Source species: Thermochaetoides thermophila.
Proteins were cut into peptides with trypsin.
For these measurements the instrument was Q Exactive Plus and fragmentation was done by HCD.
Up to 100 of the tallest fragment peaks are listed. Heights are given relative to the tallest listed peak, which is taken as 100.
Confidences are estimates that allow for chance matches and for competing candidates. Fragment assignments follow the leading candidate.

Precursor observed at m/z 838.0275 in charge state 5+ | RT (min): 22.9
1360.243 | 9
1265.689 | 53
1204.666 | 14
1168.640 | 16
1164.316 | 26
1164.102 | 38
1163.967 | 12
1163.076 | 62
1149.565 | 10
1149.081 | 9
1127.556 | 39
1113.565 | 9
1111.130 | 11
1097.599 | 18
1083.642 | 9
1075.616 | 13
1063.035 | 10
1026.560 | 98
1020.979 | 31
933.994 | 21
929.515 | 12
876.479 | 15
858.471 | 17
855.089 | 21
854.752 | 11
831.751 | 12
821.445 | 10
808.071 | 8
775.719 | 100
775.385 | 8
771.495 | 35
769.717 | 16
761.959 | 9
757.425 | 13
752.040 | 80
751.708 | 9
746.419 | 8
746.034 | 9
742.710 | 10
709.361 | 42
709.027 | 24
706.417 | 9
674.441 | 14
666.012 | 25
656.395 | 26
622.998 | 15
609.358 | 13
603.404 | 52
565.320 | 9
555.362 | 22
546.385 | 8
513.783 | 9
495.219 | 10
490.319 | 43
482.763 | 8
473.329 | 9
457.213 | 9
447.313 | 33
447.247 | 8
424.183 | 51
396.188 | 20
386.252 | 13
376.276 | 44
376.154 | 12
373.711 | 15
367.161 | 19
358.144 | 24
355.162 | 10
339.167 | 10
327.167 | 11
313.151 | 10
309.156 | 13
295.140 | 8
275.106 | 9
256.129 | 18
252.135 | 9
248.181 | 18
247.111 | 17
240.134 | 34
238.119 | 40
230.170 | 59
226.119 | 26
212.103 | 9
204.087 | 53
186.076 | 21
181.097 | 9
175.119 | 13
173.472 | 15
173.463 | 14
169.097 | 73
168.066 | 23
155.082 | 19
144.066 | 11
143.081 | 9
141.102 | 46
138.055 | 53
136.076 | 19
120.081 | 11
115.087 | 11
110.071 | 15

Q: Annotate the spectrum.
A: 175.119 = y1; 555.362 = y5; 757.425 = y7; 858.471 = y8; 929.515 = y9; 1026.560 = y10; 513.783 = y10²⁺; 1097.599 = y11; 1168.640 = y12; 1265.689 = y13; 609.358 = b3; 746.419 = b4; 373.711 = b4²⁺; 447.247 = b5²⁺; 482.763 = b6²⁺; 876.479 = b11²⁺; 933.994 = b12²⁺; 622.998 = b12³⁺; 666.012 = b13³⁺; 1063.035 = b14²⁺; 709.027 = b14³⁺; 1127.556 = b15²⁺; 752.040 = b15³⁺; 1163.076 = b16²⁺; 775.719 = b16³⁺; 808.071 = b17³⁺; 831.751 = b18³⁺; 238.119 = int PAS-H2O; 240.134 = int APA; 256.129 = int PAS; 327.167 = int APAS; 110.071 = Imm-H; 120.081 = Imm-F; 230.170 = intact tag; 709.361 = b14³⁺ M+1

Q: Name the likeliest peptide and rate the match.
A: [TMT6plex]-LHEHFASIK[TMT6plex]DDDEEEAPASAAAQPAAPATSDIVAPR (confident, 99%)

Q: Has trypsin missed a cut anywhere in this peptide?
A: The count is 1, after K9.

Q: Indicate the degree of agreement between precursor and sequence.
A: Computed m/z 838.0277, giving -0.2 ppm error.

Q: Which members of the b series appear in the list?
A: b3, b4, b5, b6, b11, b12, b13, b14, b15, b16, b17 and b18.

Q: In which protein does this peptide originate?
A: Probable 26S proteasome regulatory subunit p27 (CTHT_0053980, G0SBL2, Chaetomium thermophilum), residues 103 to 138.